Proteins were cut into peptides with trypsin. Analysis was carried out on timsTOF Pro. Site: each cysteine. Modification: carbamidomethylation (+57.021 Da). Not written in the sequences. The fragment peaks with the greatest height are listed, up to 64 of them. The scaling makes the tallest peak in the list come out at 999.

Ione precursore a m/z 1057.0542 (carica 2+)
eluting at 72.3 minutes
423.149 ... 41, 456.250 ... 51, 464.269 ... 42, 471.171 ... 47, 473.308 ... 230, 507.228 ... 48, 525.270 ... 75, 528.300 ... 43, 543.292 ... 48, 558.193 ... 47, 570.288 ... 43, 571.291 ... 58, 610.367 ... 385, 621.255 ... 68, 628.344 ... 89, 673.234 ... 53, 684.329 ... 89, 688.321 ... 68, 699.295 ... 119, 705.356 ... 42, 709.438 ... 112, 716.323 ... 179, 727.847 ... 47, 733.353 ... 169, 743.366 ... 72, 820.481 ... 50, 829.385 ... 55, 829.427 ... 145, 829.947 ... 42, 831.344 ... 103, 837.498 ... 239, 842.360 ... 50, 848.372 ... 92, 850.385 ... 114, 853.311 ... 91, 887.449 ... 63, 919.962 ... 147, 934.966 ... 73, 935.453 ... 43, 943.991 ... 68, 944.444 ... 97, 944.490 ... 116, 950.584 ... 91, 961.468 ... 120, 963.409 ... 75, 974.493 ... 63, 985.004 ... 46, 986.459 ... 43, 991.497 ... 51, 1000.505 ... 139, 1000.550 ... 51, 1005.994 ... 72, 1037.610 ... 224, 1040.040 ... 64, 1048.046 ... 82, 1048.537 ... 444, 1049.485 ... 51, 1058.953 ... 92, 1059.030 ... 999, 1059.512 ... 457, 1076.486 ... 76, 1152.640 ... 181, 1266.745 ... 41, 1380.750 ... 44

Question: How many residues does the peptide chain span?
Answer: 18 residues long.

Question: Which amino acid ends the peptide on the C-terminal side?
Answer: K, lysine.

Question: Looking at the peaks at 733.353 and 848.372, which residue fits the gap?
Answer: For a gap of 115.019, the match is aspartate (D), with residue mass 115.027.

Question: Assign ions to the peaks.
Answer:
ion	m/z
precursor-NH3++	1048.537
y5+	610.367
y7+	837.498
y4+	473.308
y9+	1037.610
y10+	1152.640
b6-NH3+	716.323
b6+	733.353
y14++	829.427
y17++	1000.505
b8+	961.468
y6+	709.438
b7-NH3+	831.344
b8-NH3+	944.444
b7+	848.372
y8+	950.584
precursor-H2O++	1048.046
b9+	1076.486
y16-NH3++	934.966
b4+	456.250
y17-H2O++	991.497
y7-NH3+	820.481
y12+	1380.750
b5+	570.288
a6+	705.356

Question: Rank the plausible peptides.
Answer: INIDNYDLDSLQVHNLVK
Chance of being right: 99%

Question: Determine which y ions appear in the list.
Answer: y4, y5, y6, y7, y8, y9, y10, y12, y14 and y17.

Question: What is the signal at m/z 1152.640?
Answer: That's y10+ at m/z 1152.640, in other words the last 10 residues (DSLQVHNLVK), charge 1+.

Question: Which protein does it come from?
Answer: F-box domain-containing protein (KXQ929_LOCUS29853, A0A819Q0Q2, Adineta steineri), residues 1396 to 1413 (other genes whose proteins hold it: 6).